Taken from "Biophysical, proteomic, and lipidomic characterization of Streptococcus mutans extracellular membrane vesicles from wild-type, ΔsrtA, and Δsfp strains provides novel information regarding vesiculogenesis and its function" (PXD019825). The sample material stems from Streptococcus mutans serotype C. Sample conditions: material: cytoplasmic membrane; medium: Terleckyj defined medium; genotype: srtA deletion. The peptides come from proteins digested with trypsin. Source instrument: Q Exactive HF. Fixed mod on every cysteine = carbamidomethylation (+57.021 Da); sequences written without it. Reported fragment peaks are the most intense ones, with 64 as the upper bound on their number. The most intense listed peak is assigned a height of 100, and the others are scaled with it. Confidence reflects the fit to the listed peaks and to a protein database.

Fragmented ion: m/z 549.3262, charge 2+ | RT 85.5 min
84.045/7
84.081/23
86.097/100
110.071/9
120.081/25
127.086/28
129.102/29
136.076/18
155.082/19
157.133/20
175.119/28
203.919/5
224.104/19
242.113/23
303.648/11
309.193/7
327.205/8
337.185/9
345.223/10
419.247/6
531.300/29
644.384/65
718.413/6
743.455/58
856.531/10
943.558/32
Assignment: GPSLVIWGIR [0.99]
PTMs: none; Mass error: -1.3 ppm; Cleavages seen: 7 of 9; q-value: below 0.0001
Fragment annotation: 175.119 -> y1 | 345.223 -> y3 | 531.300 -> y4 | 644.384 -> y5 | 743.455 -> y6 | 856.531 -> y7 | 943.558 -> y8 | 155.082 -> b2 | 242.113 -> b3 | 224.104 -> b3-H2O | 337.185 -> b4-H2O | 127.086 -> a2 | 86.097 -> imm L/I